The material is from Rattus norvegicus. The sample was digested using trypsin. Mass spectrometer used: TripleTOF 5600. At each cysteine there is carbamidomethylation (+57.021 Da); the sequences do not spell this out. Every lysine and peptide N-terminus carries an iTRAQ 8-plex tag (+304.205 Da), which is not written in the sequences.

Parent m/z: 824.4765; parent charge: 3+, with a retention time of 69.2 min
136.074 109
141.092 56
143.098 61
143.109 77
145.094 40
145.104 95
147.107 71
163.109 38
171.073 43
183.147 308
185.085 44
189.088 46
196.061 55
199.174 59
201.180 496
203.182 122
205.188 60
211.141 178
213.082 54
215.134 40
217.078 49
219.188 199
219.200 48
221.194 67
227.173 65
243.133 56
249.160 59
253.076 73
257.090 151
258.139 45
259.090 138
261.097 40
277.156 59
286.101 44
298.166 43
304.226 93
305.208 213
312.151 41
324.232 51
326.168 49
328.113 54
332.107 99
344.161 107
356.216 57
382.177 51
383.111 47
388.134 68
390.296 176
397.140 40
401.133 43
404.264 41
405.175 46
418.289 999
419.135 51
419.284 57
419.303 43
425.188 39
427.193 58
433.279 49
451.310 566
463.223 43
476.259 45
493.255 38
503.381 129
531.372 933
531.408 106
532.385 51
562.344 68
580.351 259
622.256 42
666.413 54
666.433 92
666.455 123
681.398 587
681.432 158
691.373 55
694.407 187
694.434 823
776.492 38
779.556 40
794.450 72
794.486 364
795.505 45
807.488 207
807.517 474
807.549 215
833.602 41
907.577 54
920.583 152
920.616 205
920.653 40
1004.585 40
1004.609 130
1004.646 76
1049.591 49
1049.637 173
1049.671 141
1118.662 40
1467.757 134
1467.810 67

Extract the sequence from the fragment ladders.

Precursor neutral mass is 2470.408 Da (m/z 824.4765, charge state 3+).

y-ion ladder, read starting at the C-terminus, from H2O plus a proton (19.018):
y1 451.310: +432.292 = K(+304.21)
y2 580.351: +129.041 = E
y3 681.398: +101.047 = T
y4 794.486: +113.088 = L/I
y5 907.577: +113.091 = L/I
Step from the last y ion to MH+: 1563.84 = a gap of unknown composition

Reading the b ions from the N-terminus, with a proton (1.007) as the start:
b1 418.289: +417.282 = L/I with the terminal +304.21
b2 531.372: +113.083 = L/I
b3 694.434: +163.062 = Y
b4 807.517: +113.083 = L/I
b5 920.616: +113.099 = L/I

Joining the ladders at b 920.616 and y 907.577: 644.23 = a gap of unknown composition

Together the steps give LLYLL[644.23 Da]LLTEK, with each open stretch written as its mass. L = Leu or Ile.

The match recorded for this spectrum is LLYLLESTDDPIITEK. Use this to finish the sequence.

644.23 = ESTDDP (calculated 644.229)
The peptide's calculated mass is 2470.403 Da.

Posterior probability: 99%
Assignments: 451.310 y1, 580.351 y2, 681.398 y3, 794.486 y4, 907.577 y5, 1004.609 y6, 418.289 b1, 531.372 b2, 694.434 b3, 807.517 b4, 920.616 b5, 1049.637 b6, 1467.757 b10, 562.344 y2-H2O, 776.492 y4-H2O, 1118.662 b7-H2O, 390.296 a1, 503.381 a2, 666.455 a3, 183.147 internal PI-CO, 211.141 internal PI, 213.082 internal DP, 215.134 internal IT, 217.078 internal ES, 227.173 internal LL, 326.168 internal DPI, 332.107 internal TDD, 356.216 internal LLE, 419.135 internal STDD, 136.074 imm(Y), 305.208 whole tag